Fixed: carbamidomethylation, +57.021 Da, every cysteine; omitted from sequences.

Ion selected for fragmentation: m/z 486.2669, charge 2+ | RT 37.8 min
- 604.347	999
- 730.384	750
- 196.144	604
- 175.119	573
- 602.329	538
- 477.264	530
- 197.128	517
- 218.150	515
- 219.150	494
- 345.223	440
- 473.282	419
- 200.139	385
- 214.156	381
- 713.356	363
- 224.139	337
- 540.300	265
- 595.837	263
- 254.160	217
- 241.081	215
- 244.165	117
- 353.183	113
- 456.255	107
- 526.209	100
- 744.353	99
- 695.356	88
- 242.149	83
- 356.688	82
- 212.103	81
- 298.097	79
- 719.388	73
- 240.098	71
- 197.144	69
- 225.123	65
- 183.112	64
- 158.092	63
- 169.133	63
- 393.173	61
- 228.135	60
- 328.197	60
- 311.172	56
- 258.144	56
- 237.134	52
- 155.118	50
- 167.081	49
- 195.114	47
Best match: QLQEQGLR
Posterior probability: 99%
PTMs: none
Chemical formula: C40H70N14O14
Share of listed intensity explained: 46%
Bond coverage: 5 of 7
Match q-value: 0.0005
Taxon: Pseudomonas aeruginosa
Neutral mass: 970.519 Da
Order taken from the database: Q1-L2, G6-L7
Ion assignments:
- y1-NH3, 158.092
- y1, 175.119
- a2, 214.156
- b2-H2O, 224.139
- b2-NH3, 225.123
- b2, 242.149
- y3-NH3, 328.197
- y3, 345.223
- b3-NH3, 353.183
- y6-H2O^2+, 356.688
- y4-NH3, 456.255
- y4, 473.282
- precursor-H2O^2+, 477.264
- y5, 602.329
- y6-NH3, 713.356
- y6, 730.384

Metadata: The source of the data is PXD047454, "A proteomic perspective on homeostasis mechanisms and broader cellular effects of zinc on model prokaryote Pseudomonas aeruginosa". Species: Pseudomonas aeruginosa PAO1. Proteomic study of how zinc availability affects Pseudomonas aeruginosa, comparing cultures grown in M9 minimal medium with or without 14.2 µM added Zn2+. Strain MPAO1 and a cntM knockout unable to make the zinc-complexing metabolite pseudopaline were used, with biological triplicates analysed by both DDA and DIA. Conditions of this sample: material: cells; medium: M9 minimal medium; time: 16 h (mid-log phase). The protein sample was treated with trypsin for digestion. Instrument = Q Exactive.